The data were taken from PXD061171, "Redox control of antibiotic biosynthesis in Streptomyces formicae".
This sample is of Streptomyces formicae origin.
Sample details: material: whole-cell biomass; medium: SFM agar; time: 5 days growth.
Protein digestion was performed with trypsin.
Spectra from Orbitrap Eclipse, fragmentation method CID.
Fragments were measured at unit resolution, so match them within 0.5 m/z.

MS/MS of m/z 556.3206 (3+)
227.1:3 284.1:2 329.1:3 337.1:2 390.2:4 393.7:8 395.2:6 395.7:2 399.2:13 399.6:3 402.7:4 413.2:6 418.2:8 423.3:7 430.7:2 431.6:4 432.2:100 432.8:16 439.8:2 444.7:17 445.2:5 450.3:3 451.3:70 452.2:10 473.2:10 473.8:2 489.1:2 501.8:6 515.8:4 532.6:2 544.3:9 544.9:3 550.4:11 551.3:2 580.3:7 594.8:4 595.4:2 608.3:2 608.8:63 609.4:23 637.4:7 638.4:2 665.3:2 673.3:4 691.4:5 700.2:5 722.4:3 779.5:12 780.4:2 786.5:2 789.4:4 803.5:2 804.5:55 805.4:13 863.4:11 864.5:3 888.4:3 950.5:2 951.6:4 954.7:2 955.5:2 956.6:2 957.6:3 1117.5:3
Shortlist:
1. (+304.21)-LPNC(+57.02)VGGDVK(+304.21)	0.99
PTMs: a TMTpro tag on the N-terminus, carbamidomethylation on C4 and a TMTpro tag on K10
Molecular formula: C60[13C]14H125N15[15N]4O21S
Mass error: +1.8 ppm
Backbone bonds with an ion: 7 of 9
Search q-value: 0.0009
Source protein: Uncharacterized protein (KY5_4508, A0A291QDD8)
Location: 139-148
Organism: Streptomyces formicae
Measured neutral mass: 1665.940 Da
Order not fixed by the main ion series: P2-C4
Peak annotations:
451.3	y1+
608.8	b9++
444.7	b5++
779.5	y5+
550.4	y2+
452.2	y1+ 13C
473.2	b6++
418.2	b1+
501.8	b7++
789.4	b4+
1117.5	b8+
722.4	y4+
888.4	b5+
665.3	y3+
439.8	y6++
780.4	y5+ 13C
551.3	y2+ 13C